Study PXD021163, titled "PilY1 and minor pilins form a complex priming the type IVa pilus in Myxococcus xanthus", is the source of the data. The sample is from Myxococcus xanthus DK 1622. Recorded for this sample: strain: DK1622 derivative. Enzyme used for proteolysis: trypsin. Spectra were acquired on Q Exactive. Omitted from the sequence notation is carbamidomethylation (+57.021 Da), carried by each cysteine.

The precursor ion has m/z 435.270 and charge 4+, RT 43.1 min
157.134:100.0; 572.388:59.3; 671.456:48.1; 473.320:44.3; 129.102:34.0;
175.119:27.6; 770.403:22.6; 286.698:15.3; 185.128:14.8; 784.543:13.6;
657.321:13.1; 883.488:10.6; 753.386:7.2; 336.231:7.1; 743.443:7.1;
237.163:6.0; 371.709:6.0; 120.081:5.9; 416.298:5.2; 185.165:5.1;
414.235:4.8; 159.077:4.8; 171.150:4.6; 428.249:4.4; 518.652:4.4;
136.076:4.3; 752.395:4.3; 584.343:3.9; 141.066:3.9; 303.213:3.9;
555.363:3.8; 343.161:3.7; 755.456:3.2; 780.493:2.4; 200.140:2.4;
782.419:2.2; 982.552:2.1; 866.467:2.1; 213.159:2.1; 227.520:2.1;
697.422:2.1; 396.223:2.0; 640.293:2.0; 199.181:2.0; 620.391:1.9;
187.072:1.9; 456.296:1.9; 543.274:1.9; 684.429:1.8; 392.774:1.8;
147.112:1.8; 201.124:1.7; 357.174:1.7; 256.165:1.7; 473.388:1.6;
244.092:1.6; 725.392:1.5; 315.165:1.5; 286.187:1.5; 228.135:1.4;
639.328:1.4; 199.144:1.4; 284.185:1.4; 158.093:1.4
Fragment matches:
- y_1 +R, 175.119
- y_2 +K, 303.213
- y_3 +I, 416.298
- y_4 +G, 473.320
- y_4++, 237.163
- y_5 +V, 572.388
- y_5++, 286.698
- y_6 +V, 671.456
- y_6++, 336.231
- y_7 +L, 784.543
- y_7++, 392.774
- y_11++, 620.391
- y_14+++ +GEK, 518.652
- b_2 +AI, 185.128
- y_1-NH3, 158.093
- y_2-NH3, 286.187
- y_3-NH3++, 200.140
- y_4-NH3, 456.296
- y_5-NH3, 555.363
- a_2, 157.134
- internal-GE-CO, 159.077
- internal-VV-CO, 171.150
- internal-LV-CO, 185.165
- internal-GE, 187.072
- internal-VV, 199.144
- internal-LV, 213.159
- internal-NL, 228.135
- internal-EN, 244.092
- internal-VVG, 256.165
- internal-GEK, 315.165
- internal-VEN, 343.161
- internal-ENL, 357.174
- internal-GEKV, 414.235
- internal-IGEK, 428.249
Putative peptide: AIGEKVENLLVVGIKR - 99%
PTMs: none
Monoisotopic mass: 1737.0513 Da
Intensity explained: 72%
Cleavages seen: 9 of 15
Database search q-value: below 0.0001
Protein match: Protein transporter, outer bacterial membrane secretin (Secretin) family (MXAN_3106, Q1D7R4)
Taxon: Myxococcus xanthus
Observed mass: 1737.051 Da